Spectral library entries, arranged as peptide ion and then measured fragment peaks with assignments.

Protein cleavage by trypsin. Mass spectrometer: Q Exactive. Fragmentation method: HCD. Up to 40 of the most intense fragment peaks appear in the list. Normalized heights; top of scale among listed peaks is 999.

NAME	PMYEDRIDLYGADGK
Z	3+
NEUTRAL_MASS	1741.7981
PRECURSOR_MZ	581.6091
Ion m/z;int;Ion
204.134;999;y2
153.102;917;
201.105;823;a2
757.858;680;y13 2+
823.378;557;y14 2+
203.102;469;
129.102;469;y1-H2O
136.075;382;Imm-Y
231.097;331;
229.100;294;b2
147.112;286;y1
557.328;285;
1311.585;246;
447.219;246;y5
130.086;246;y1-NH3
319.160;233;y3
1442.622;198;
792.349;193;
923.387;159;
186.123;158;y2-H2O
931.498;141;
610.282;139;y6
510.725;136;b8 2+
185.164;133;
213.159;123;
723.366;121;y7
611.805;120;y11 2+
360.140;117;
267.116;114;
347.192;111;
667.354;111;
676.328;111;y12 2+
200.139;110;
185.092;106;
905.436;106;
930.500;104;
670.411;101;
187.107;99;y2-NH3
689.400;93;
120.081;93;
How sure: 0.99